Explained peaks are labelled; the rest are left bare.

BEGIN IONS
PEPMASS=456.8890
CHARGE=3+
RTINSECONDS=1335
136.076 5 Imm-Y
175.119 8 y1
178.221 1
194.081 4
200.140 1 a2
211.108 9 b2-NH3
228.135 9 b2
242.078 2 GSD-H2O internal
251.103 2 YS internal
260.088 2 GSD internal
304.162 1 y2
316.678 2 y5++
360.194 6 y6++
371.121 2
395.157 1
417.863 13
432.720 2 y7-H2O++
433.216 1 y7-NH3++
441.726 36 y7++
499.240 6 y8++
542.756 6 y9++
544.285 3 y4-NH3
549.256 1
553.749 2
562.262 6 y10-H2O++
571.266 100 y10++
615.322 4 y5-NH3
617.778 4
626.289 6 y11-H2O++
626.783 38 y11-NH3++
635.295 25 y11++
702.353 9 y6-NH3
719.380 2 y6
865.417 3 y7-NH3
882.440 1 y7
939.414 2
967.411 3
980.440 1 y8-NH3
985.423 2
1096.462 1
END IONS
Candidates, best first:
1. VQGSDYSATRER - 0.99
PTMs: none
Molecular formula: C55H89N19O22
Mass error: +1.6 ppm
Explained intensity: 89%
Bonds covered: 9 of 11

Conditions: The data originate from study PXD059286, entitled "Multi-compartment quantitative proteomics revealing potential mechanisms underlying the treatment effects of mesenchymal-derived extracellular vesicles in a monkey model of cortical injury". Sample source (organism): Macaca mulatta. The sample: material: depleted plasma; health: cortical injury of primary motor cortex; time: 14 days after injury (before second infusion). Enzymatic digestion was performed using trypsin. MS/MS on Orbitrap Fusion Lumos, fragmentation by HCD.